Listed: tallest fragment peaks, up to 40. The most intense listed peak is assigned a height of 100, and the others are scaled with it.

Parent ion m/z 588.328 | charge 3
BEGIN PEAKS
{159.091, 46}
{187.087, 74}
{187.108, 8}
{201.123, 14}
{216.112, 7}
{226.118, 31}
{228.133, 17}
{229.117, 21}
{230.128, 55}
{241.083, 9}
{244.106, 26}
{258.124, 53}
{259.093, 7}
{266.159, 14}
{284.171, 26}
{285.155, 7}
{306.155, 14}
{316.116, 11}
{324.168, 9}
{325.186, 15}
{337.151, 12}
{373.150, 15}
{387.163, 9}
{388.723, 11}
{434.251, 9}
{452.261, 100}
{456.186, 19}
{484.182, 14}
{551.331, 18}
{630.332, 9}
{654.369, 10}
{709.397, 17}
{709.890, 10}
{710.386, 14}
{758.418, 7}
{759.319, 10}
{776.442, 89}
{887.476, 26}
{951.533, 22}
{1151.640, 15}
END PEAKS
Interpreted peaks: 709.397: y7, 951.533: y9, 1151.640: y11, 654.369: y13++, 229.117: b2, 709.890: y14-NH3++, 201.123: a2, 710.386: y14-NH3++ isotope
Proposed peptide: IDVQGVSIGK[Carbamidomethyl]GYAGTIK - 25% or IDVQGVSIGKGYAGTIK[Carbamidomethyl] - 10% or something else - 65%
Neutral mass: 1761.962 Da

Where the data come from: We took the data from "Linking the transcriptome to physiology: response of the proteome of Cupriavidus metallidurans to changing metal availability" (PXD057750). The sample comes from Cupriavidus metallidurans CH34. Sample conditions: medium: Tris-buffered mineral salt medium with sodium gluconate. Proteolysis: trypsin. For these measurements the instrument was Orbitrap Exploris 480 and fragmentation was done by HCD.